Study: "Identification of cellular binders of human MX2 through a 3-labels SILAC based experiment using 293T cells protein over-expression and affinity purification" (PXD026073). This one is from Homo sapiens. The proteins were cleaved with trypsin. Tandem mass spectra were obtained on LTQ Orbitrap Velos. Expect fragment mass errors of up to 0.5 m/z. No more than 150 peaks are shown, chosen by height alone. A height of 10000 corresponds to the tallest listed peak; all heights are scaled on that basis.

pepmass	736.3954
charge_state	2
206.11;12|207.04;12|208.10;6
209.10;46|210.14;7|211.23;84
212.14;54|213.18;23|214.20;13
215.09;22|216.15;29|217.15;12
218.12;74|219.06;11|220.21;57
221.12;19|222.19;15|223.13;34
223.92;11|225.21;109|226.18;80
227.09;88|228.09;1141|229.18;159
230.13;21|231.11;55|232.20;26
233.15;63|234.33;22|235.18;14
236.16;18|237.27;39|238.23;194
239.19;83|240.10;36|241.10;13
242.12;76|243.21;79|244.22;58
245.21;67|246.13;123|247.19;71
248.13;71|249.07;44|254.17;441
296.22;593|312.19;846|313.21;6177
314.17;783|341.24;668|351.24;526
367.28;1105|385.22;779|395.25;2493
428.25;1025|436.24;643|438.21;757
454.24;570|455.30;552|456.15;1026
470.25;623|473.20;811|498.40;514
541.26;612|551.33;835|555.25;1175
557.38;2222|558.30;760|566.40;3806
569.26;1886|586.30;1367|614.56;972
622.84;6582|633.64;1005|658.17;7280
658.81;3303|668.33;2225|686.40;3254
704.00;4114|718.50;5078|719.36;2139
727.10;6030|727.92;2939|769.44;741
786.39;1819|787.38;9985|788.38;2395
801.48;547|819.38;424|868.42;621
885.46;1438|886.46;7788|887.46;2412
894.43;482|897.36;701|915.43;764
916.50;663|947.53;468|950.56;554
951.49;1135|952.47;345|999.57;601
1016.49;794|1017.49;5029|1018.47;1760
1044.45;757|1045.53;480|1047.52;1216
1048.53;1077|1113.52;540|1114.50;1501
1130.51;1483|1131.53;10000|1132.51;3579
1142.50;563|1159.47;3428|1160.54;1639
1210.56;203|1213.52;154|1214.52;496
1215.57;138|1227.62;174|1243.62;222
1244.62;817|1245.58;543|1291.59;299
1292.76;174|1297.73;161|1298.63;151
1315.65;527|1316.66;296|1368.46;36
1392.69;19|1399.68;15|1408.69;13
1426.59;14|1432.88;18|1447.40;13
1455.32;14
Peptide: GVAINMVTEEDK[+4.0251]R[+6.0201]
P(correct): 99%
Molecular formula: C54[13C]6H100[2H]4N18O22S
Monoisotopic mass: 1470.7746 Da
Precursor error: +1.1 ppm
Bond coverage: 11 of 12
From protein: Eukaryotic initiation factor 4A-I (EIF4A1, P60842)
Residues: 370-382
Measured neutral mass: 1470.776 Da
Order not fixed by the main ion series: G1-V2
Marked peaks:
m/z 1131.53: y9
m/z 787.38: y6
m/z 886.46: y7
m/z 658.17: y11++
m/z 622.84: y10++
m/z 313.21: y2
m/z 727.10: precursor-H2O++
m/z 1017.49: y8
m/z 566.40: y9++
m/z 1132.51: y9 iso1
m/z 1159.47: b11
m/z 686.40: y5
m/z 887.46: y7 iso1
m/z 788.38: y6 iso1
m/z 668.33: b7-NH3 or y5-H2O
m/z 557.38: y4
m/z 569.26: b6-NH3
m/z 786.39: b8
m/z 1018.47: y8 iso1
m/z 1160.54: b11 iso1
m/z 1114.50: y9-NH3
m/z 586.30: b6
m/z 228.09: b3
m/z 428.25: y3
m/z 1244.62: y10
m/z 1016.49: a10
m/z 915.43: b9
m/z 438.21: b5-NH3
m/z 1044.45: b10
m/z 897.36: b9-H2O
m/z 341.24: b4
m/z 868.42: y7-H2O
m/z 999.57: y8-H2O
m/z 296.22: y2-NH3
m/z 1142.50: b11-NH3
m/z 1245.58: y10 iso1
m/z 1113.52: y9-H2O
m/z 1315.65: y11
m/z 1045.53: b10 iso1
m/z 1291.59: b12
m/z 1316.66: y11 iso1
m/z 1292.76: b12 iso1